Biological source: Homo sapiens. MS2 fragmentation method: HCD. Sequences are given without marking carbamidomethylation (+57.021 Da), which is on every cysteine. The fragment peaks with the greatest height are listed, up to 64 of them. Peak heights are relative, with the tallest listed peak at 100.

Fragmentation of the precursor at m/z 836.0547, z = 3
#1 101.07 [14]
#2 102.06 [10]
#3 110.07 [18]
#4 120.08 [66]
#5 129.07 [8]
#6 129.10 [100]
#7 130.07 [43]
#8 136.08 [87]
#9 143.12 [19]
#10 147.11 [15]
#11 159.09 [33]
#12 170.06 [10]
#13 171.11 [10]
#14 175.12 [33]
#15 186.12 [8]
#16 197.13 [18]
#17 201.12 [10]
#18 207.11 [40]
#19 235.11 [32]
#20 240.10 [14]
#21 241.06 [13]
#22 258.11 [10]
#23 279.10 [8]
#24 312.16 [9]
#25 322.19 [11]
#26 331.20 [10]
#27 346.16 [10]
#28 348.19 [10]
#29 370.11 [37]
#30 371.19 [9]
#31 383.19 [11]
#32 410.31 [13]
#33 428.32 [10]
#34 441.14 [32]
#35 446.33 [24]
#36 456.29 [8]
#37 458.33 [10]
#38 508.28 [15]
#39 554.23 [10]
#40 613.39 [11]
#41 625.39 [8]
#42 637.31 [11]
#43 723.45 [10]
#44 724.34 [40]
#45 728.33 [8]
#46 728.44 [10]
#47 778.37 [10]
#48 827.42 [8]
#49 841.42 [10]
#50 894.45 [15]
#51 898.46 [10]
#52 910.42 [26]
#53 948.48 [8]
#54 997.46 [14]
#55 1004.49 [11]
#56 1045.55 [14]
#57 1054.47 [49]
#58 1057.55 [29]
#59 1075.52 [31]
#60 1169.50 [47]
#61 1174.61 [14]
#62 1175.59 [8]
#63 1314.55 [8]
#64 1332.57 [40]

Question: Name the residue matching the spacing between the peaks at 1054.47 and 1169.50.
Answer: Gap of 115.03 observed, consistent with residue mass 115.03 for aspartate (D).

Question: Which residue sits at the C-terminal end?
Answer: Arginine (R)

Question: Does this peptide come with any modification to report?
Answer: No, there is none to report.

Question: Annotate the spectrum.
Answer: 102.06 imm E; 120.08 imm F; 136.08 imm Y; 143.12 int VA-CO; 159.09 imm W; 171.11 int VA; 175.12 y1; 186.12 int GK; 207.11 a2; 235.11 b2; 279.10 int YD; 312.16 int PDV; 322.19 y2; 346.16 int CGK; 348.19 b3; 383.19 int PDVA; 637.31 y4; 724.34 y5; 910.42 y6; 997.46 y7; 1004.49 b9; 1054.47 y8; 1075.52 b10; 1169.50 y9; 1174.61 b11; 1314.55 y10-H2O; 1332.57 y10

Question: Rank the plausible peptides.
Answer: AYLCGKPDVAVYDGSWSEWFR
Confidence: 99%
Could also be: n/a

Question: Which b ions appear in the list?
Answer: b2, b3, b9, b10 and b11.